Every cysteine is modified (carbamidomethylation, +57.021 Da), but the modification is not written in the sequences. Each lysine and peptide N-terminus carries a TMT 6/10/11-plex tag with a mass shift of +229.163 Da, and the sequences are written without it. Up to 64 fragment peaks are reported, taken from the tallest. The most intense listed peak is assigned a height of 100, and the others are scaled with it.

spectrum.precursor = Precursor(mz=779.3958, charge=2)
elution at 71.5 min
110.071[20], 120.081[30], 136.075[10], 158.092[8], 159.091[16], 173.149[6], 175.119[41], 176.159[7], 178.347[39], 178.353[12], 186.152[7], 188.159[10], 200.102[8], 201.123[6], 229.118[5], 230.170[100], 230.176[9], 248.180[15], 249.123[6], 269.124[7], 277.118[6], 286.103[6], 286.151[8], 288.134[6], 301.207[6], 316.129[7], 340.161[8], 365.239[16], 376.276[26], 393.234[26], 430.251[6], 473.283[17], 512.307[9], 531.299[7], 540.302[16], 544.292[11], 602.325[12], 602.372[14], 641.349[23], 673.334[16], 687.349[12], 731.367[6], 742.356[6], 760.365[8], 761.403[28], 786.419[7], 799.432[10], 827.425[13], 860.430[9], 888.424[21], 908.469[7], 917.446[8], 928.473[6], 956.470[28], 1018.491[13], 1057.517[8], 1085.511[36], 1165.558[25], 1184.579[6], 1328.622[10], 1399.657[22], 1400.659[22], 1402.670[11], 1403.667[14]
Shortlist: {"YFTWEEVAQR": "near certain, 99%"}
PTMs: only the fixed ones | Chemical formula: C70[13C]4H105N16[15N]O20 | Precursor mass error: -3.6 ppm | Share of listed intensity explained: 52% | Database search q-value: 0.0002 | Organism: Mus musculus
What each peak is: y1 = 175.12, y4 = 473.28, y5 = 602.33, y6 = 731.37, y7 = 917.45, y8 = 1018.49, y9 = 1165.56, b1 = 393.23, b2 = 540.30, b3 = 641.35, b4 = 827.43, b5 = 956.47, b6 = 1085.51, b7 = 1184.58, y1-NH3 = 158.09, y2-NH3 = 286.15, a1 = 365.24, a2 = 512.31, a4 = 799.43, a5 = 928.47, a6 = 1057.52, imm F = 120.08, imm Y = 136.08, imm W = 159.09, whole tag = 230.17

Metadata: Species listed for the study: Homo sapiens and Mus musculus. Protease used: trypsin. Mass spectrometer: LTQ Orbitrap. Fragmentation method: HCD.